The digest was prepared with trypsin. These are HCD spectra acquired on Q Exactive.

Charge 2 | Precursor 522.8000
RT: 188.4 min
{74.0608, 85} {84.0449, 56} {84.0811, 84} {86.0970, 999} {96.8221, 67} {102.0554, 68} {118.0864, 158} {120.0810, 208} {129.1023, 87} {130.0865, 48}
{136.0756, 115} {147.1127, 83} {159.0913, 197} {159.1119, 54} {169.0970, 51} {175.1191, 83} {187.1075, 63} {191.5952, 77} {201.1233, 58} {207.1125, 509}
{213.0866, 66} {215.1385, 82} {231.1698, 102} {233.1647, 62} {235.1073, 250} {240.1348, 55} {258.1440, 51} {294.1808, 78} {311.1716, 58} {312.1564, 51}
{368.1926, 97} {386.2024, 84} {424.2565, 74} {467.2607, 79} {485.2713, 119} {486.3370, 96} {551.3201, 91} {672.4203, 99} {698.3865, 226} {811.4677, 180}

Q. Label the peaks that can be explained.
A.
74.0608: imm(T)
84.0449: imm(E-H2O)
86.0970: imm(L/I)
102.0554: imm(E)
118.0864: y1
159.1119: a2
169.0970: b2-H2O
187.1075: b2
231.1698: y2
240.1348: b3-H2O
258.1440: b3
311.1716: b4-H2O
368.1926: b5-H2O
386.2024: b5
467.2607: b6-H2O
485.2713: b6

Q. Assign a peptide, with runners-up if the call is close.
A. VSAAGVVETLV
Confidence in the match: very strong, 99%

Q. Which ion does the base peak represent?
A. At m/z 86.0970: imm(L/I), corresponding to the immonium ion of leucine or isoleucine.

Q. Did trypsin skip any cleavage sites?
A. Zero.

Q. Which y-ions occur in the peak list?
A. y1 and y2.